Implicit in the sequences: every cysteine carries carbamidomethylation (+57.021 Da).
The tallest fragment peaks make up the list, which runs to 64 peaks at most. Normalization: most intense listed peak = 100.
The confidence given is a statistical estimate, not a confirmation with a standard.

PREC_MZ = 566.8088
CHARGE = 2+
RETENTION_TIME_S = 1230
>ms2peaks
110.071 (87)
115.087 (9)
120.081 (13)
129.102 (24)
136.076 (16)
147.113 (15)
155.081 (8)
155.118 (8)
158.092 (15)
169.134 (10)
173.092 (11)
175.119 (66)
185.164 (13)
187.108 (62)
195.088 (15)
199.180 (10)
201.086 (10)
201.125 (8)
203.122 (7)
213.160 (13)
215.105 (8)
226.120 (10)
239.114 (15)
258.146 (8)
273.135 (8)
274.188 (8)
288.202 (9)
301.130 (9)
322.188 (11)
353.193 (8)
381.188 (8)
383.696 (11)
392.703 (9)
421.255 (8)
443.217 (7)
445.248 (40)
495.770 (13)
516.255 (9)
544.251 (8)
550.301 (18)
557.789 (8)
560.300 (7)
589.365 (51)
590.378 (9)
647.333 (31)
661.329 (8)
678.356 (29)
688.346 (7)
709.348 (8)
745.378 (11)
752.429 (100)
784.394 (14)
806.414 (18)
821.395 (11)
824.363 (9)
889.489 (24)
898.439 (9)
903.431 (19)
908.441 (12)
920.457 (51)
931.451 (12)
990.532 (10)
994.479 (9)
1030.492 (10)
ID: AATHYSITIR
Assignment confidence: secure
Organism: Bos taurus
Observed mass: 1131.603 Da
Residues whose order the peaks leave open: S6-T8
Peaks accounted for: 110.07 = H immonium, 115.09 = a2, 136.08 = Y immonium, 155.08 = internal AT-H2O, 158.09 = y1-NH3, 173.09 = internal AT, 175.12 = y1, 201.13 = internal SI, 226.12 = b3-H2O, 239.11 = internal TH, 273.14 = internal HY-CO, 288.20 = y2, 301.13 = internal HY, 353.19 = a4, 381.19 = b4, 445.25 = y7(2+), 495.77 = y8(2+), 516.26 = a5, 544.25 = b5, 589.37 = y5, 752.43 = y6, 889.49 = y7, 990.53 = y8

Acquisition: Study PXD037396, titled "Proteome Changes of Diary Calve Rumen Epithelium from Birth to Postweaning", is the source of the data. Species sampled: Bos taurus. Sample conditions: strain: Holstein; material: rumen epithelium. Proteins were proteolysed with trypsin. Mass spectrometer: Q Exactive HF. Fragmentation method: HCD.